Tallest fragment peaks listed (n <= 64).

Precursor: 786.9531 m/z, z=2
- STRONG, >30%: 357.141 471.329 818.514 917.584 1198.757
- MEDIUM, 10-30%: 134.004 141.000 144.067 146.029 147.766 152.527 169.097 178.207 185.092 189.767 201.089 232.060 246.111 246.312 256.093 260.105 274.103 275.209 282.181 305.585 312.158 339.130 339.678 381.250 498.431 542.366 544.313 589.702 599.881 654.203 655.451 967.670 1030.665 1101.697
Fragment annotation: y2 +KK = 275.21 | y4 +PV = 471.33 | y5 +A = 542.37 | y6 +I = 655.45 | y7 +Y = 818.51 | y8 +V = 917.58 | y9 +L = 1030.67 | y10 +A = 1101.70 | y11 +P = 1198.76 | y11++ = 599.88 | b3 +GDT = 274.10 | b3-H2O = 256.09 | b4-H2O = 357.14 | a3 = 246.11 | int PA = 169.10 | int PAL = 282.18 | int PALV = 381.25 | int PALVY = 544.31
Top candidate: GDTTPALVYIAPVKK [0.99]
Theoretical neutral mass: 1571.8923 Da | Precursor error: -0.4 ppm | Share of listed intensity explained: 64% | Cleavages seen: 10 of 14 | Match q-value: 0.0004 | Protein match: Hypothetical lipoprotein (Fjoh_0405, A5FMX3) | Location: 178-192 | Protein's organism: Flavobacterium johnsoniae | Observed mass: 1571.892 Da | Peptide ends: one end was not made by the enzyme | Order not shown by the fragments: G1-T3, P12-V13

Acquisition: Origin (species): Flavobacterium johnsoniae UW101. Conditions of this sample: strain: UW101; extract: SDS-PAGE gel bands, trypsin digest. Proteins were proteolysed with trypsin. Acquired on Orbitrap Fusion Lumos.